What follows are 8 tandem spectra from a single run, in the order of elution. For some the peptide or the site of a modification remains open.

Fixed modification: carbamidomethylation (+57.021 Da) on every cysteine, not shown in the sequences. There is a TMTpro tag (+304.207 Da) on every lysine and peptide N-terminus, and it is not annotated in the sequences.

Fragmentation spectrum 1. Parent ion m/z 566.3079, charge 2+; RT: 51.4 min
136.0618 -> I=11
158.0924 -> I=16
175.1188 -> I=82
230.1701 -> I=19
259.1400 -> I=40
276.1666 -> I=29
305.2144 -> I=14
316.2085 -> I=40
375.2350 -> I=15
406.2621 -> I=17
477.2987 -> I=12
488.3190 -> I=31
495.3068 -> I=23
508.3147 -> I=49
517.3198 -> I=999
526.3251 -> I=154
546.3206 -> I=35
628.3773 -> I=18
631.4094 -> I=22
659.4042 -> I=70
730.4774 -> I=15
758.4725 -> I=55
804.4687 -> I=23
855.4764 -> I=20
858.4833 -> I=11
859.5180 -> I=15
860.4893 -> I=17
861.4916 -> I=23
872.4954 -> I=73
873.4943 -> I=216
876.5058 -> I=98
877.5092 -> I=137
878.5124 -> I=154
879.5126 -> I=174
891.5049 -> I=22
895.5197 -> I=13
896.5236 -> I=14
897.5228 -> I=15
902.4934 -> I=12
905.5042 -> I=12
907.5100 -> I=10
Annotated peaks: 175.1188 = y1; 276.1666 = y2; 375.2350 = y3; 488.3190 = y4; 406.2621 = b1; 477.2987 = b2; 158.0924 = y1-NH3; 259.1400 = y2-NH3; 628.3773 = y6-H3PO4; 546.3206 = b3-H3PO4; 659.4042 = b4-H3PO4; 758.4725 = b5-H3PO4; 859.5180 = b6-H3PO4; 517.3198 = precursor-H3PO4²⁺; 305.2144 = tag ion
Proposed peptide: TAS(ph)LVTR
ID confidence: 98%

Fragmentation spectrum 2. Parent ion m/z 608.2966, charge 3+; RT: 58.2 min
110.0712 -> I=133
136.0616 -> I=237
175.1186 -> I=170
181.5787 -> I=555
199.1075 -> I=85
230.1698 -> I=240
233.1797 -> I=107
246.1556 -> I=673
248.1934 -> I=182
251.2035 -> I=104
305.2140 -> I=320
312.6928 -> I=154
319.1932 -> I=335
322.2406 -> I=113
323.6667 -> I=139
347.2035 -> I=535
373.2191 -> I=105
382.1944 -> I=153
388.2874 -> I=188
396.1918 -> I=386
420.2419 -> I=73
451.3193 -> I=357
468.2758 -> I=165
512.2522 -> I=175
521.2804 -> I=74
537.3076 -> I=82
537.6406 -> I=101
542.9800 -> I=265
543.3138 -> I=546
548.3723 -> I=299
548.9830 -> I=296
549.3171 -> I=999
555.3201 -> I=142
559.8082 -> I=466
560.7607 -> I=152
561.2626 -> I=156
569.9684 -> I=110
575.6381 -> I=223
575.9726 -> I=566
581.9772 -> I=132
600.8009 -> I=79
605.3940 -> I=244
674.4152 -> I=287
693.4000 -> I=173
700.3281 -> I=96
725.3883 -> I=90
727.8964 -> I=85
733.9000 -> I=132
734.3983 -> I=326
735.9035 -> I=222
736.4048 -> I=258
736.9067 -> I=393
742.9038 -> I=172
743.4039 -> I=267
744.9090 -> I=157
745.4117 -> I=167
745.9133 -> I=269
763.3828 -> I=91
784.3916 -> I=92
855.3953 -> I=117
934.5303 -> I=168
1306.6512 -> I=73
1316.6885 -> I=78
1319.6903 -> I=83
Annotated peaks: 451.3193 = y1; 548.3723 = y2; 605.3940 = y3; 468.2758 = b1; 312.6928 = b2²⁺; 396.1918 = b3²⁺; 674.4152 = y4-H3PO4; 934.5303 = y6-H3PO4; 693.4000 = b3-H3PO4; 347.2035 = b3-H3PO4²⁺; 560.7607 = b6-H3PO4²⁺; 763.3828 = a3; 575.6381 = precursor-H3PO4³⁺; 305.2140 = tag ion; 561.2626 = b6-H3PO4²⁺ 13C
Proposed peptide: YRS(ph)PYS(ph)GPK
ID confidence: 98%

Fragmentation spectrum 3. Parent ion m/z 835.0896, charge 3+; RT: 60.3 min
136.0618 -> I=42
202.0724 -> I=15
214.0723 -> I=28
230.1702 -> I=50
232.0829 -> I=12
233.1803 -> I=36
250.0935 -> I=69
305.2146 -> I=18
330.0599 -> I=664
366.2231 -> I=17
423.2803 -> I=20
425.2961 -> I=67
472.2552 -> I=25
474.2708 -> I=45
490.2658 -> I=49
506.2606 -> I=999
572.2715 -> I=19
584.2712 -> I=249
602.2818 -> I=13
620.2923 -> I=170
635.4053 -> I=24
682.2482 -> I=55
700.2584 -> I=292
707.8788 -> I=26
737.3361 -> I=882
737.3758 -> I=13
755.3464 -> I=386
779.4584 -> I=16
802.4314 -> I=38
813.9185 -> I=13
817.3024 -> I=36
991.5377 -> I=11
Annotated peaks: 635.4053 = y3; 779.4584 = y5; 991.5377 = y7; 707.8788 = b10-H3PO4²⁺; 813.9185 = b12-H3PO4²⁺; 802.4314 = precursor-H3PO4³⁺; 305.2146 = tag ion
Proposed peptide: SPERTEEVLS(ph)PDGSPSK
ID confidence: 55%
Lower-ranked matches: S(ph)PERTEEVLSPDGSPSK (prob. 5%); none of these (prob. 40%)
The peaks do not settle the modification site.

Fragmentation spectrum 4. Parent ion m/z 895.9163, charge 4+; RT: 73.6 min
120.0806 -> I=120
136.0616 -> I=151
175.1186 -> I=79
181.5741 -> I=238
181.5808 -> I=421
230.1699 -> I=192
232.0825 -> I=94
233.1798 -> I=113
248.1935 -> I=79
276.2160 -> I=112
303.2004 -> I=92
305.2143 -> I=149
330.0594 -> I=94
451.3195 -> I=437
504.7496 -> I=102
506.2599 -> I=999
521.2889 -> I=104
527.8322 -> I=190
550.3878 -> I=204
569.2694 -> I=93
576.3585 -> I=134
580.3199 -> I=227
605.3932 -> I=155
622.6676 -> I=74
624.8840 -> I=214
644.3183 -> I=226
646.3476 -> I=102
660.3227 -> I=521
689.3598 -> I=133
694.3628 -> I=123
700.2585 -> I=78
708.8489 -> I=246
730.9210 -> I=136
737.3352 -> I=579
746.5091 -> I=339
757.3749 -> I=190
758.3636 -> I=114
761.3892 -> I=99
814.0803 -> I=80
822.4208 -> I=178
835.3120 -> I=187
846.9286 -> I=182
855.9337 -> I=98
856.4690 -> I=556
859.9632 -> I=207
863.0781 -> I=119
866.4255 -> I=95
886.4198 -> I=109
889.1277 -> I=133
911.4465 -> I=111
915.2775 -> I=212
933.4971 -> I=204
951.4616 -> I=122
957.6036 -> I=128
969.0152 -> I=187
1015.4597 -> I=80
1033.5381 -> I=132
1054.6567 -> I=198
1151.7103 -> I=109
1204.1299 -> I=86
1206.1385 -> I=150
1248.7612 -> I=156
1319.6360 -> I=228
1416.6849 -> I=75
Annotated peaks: 175.1186 = y1; 644.3183 = y6; 758.3636 = y7; 886.4198 = y9; 1015.4597 = y10; 730.9210 = b7²⁺; 859.9632 = b9²⁺; 933.4971 = b10²⁺; 622.6676 = b10³⁺; 969.0152 = b11²⁺; 646.3476 = b11³⁺; 1033.5381 = b12²⁺; 689.3598 = b12³⁺; 580.3199 = y6-CH4SO; 694.3628 = y7-CH4SO; 822.4208 = y9-CH4SO; 951.4616 = y10-CH4SO; 120.0806 = Imm-F; 305.2143 = tag ion
Proposed peptide: RPKPEEDEEFAEFS(ph)GEEGANPAM(ox)GPR
ID confidence: 90%

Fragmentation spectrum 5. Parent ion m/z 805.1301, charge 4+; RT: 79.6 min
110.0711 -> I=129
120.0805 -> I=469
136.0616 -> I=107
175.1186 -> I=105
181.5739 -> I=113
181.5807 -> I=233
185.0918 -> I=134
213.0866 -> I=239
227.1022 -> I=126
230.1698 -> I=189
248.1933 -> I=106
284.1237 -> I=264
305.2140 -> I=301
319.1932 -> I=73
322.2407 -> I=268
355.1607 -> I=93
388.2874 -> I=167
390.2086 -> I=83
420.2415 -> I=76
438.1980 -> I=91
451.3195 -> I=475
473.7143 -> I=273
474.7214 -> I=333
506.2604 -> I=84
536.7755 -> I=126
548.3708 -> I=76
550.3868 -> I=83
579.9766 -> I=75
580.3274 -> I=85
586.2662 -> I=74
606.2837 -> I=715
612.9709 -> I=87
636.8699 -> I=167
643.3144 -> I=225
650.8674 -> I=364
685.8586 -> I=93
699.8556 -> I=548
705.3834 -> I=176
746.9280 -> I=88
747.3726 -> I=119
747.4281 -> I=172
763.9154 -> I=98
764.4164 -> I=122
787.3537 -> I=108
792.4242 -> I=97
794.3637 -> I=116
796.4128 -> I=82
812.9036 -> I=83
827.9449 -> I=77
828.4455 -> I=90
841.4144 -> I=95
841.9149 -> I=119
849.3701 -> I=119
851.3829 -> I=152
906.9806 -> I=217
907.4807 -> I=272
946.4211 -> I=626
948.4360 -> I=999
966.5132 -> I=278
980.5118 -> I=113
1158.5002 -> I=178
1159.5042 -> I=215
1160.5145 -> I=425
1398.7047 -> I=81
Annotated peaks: 175.1186 = y1; 390.2086 = y3; 606.2837 = y5; 794.3637 = y7; 851.3829 = y8; 948.4360 = y9; 474.7214 = y9²⁺; 1160.5145 = y11; 705.3834 = b3; 643.3144 = b8²⁺; 1398.7047 = b9; 699.8556 = b9²⁺; 812.9036 = b11²⁺; 841.4144 = b12²⁺; 650.8674 = b9-H3PO4²⁺; 763.9154 = b11-H3PO4²⁺; 792.4242 = b12-H3PO4²⁺; 827.9449 = b13-H3PO4²⁺; 906.9806 = b15-H3PO4²⁺; 980.5118 = b16-H3PO4²⁺; 185.0918 = int PD-CO; 213.0866 = int PD; 227.1022 = int PE; 284.1237 = int PEG; 355.1607 = int PEGA; 120.0805 = Imm-F; 305.2140 = tag ion; 764.4164 = b11-H3PO4²⁺ 13C; 828.4455 = b13-H3PO4²⁺ 13C; 841.9149 = b12²⁺ 13C; 907.4807 = b15-H3PO4²⁺ 13C
Proposed peptide: REDS(ph)RGSLIPEGATGFPDPGSTSENTR
ID confidence: 70%
Lower-ranked matches: REDSRGS(ph)LIPEGATGFPDPGSTSENTR (prob. 25%)
The peaks do not settle the modification site.

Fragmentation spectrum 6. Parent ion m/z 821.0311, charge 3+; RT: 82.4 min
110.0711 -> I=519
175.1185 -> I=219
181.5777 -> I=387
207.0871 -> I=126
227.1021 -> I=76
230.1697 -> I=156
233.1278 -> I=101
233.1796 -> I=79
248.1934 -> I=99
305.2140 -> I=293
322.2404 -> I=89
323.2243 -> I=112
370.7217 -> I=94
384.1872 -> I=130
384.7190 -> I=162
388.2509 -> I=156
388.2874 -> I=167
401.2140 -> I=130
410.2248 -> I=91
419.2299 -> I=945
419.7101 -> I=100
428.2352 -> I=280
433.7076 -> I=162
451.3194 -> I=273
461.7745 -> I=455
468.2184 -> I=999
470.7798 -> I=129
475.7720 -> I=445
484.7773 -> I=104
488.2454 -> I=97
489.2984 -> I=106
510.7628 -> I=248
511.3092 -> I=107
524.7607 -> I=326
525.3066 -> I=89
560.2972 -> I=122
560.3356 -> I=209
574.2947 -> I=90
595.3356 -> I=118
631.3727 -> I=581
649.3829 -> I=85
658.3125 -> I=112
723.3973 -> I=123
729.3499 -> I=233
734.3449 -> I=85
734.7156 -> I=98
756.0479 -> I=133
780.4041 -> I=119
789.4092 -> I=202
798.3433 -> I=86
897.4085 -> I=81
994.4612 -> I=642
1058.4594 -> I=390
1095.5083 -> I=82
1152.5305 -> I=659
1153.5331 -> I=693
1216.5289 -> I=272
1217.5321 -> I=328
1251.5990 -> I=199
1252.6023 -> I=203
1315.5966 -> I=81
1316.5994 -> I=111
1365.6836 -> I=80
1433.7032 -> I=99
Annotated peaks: 175.1185 = y1; 401.2140 = y3; 488.2454 = y4; 798.3433 = y6; 1058.4594 = y8; 1216.5289 = y10; 1315.5966 = y11; 658.3125 = b3; 729.3499 = b4; 433.7076 = b5²⁺; 384.1872 = y3-NH3; 734.3449 = y6-CH4SO; 897.4085 = y7-CH4SO; 994.4612 = y8-CH4SO; 1095.5083 = y9-CH4SO; 1152.5305 = y10-CH4SO; 1251.5990 = y11-CH4SO; 489.2984 = b2-H3PO4; 560.3356 = b3-H3PO4; 631.3727 = b4-H3PO4; 384.7190 = b5-H3PO4²⁺; 468.2184 = b6-H3PO4²⁺; 524.7607 = b7-H3PO4²⁺; 574.2947 = b8-H3PO4²⁺; 110.0711 = Imm-H; 305.2140 = tag ion; 1153.5331 = y10-CH4SO 13C; 1217.5321 = y10 13C; 1252.6023 = y11-CH4SO 13C; 1316.5994 = y11 13C
Proposed peptide: T(ph)TAAHS(ph)LVGTPYYM(ox)SPER
ID confidence: 90%
Lower-ranked matches: TT(ph)AAHS(ph)LVGTPYYM(ox)SPER (prob. 10%)
The peaks do not settle the modification site.

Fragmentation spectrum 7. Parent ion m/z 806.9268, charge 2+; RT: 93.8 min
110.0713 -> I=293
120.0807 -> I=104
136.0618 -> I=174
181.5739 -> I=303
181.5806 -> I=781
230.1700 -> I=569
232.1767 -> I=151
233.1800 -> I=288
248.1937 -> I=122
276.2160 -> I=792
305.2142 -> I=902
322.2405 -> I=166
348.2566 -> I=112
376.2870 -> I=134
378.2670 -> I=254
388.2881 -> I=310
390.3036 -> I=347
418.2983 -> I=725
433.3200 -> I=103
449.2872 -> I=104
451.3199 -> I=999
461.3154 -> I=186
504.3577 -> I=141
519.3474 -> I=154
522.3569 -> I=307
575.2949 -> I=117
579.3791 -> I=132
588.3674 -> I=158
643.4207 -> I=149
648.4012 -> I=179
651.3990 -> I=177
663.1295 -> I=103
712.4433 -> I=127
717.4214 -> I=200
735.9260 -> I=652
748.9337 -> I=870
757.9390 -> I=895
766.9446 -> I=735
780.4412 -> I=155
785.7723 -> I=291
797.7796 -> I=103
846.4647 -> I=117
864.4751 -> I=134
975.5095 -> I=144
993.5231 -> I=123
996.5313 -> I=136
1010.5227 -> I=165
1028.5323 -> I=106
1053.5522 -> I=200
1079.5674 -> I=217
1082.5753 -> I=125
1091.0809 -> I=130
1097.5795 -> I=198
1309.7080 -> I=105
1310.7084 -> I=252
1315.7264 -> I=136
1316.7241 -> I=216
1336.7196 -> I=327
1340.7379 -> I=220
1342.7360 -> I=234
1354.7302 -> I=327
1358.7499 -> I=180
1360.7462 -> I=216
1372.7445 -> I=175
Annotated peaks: 451.3199 = y1; 522.3569 = y2; 651.3990 = y3; 780.4412 = y4; 418.2983 = b1; 519.3474 = b2; 996.5313 = y6-H3PO4; 1097.5795 = y7-H3PO4; 588.3674 = b3-H3PO4; 864.4751 = b5-H3PO4; 993.5231 = b6-H3PO4; 390.3036 = a1; 757.9390 = precursor-H3PO4²⁺; 120.0807 = Imm-F; 305.2142 = tag ion
Proposed peptide: ITS(ph)FEEAK
ID confidence: 99%

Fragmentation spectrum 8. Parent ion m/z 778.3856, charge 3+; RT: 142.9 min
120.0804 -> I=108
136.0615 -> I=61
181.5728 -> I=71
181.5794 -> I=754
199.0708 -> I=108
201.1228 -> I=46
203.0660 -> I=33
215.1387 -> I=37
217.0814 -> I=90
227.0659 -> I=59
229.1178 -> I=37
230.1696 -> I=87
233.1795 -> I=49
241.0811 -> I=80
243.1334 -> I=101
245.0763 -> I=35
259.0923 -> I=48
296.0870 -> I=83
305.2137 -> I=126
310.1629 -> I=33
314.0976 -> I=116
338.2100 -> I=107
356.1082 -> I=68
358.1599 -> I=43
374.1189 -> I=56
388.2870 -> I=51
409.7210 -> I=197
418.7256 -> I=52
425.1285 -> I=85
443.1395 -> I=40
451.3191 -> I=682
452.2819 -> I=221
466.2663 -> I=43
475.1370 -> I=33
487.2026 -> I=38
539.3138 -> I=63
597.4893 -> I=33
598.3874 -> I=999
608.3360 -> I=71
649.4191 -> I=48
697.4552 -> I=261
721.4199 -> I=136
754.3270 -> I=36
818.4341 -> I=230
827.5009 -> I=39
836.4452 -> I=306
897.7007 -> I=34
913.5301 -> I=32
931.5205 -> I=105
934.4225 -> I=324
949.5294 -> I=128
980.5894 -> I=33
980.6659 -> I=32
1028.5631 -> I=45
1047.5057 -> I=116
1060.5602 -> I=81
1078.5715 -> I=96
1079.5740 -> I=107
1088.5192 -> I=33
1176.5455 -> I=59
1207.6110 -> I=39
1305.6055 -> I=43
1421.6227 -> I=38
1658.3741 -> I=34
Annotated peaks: 451.3191 = y1; 598.3874 = y2; 697.4552 = y3; 913.5301 = y5; 1028.5631 = y6; 452.2819 = b1; 539.3138 = b2; 934.4225 = b5; 1047.5057 = b6; 1176.5455 = b7; 608.3360 = b3-H3PO4; 721.4199 = b4-H3PO4; 836.4452 = b5-H3PO4; 949.5294 = b6-H3PO4; 1078.5715 = b7-H3PO4; 1207.6110 = b8-H3PO4; 199.0708 = int SE-H2O; 201.1228 = int LD-CO; 203.0660 = int DS; 215.1387 = int LE-CO; 217.0814 = int SE; 227.0659 = int ED-H2O; 229.1178 = int LD; 241.0811 = int EE-H2O; 243.1334 = int LE; 245.0763 = int ED; 259.0923 = int EE; 356.1082 = int EED-H2O; 358.1599 = int DLE; 374.1189 = int EED; 487.2026 = int DLEE; 120.0804 = Imm-F; 305.2137 = tag ion; 1079.5740 = b7-H3PO4 13C
Proposed peptide: FSS(ph)LDLEEDSEVFK
ID confidence: 98%

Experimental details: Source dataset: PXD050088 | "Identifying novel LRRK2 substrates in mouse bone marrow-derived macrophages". The sample was sourced from Mus musculus. The study asks how the Parkinson's disease-linked LRRK2 G2019S variant, and a kinase-dead D1994A mutant, change LRRK2 substrate phosphorylation in mouse bone marrow-derived macrophages after lysosomal damage. Wild-type and mutant macrophages, untreated or treated with LLOMe, were compared by TMTpro 16-plex proteomics and phosphoproteomics with four replicates per condition. Experimental condition: material: bone marrow-derived macrophages. Protein digestion was performed with trypsin. Tandem mass spectra were obtained on Orbitrap Eclipse by means of HCD fragmentation.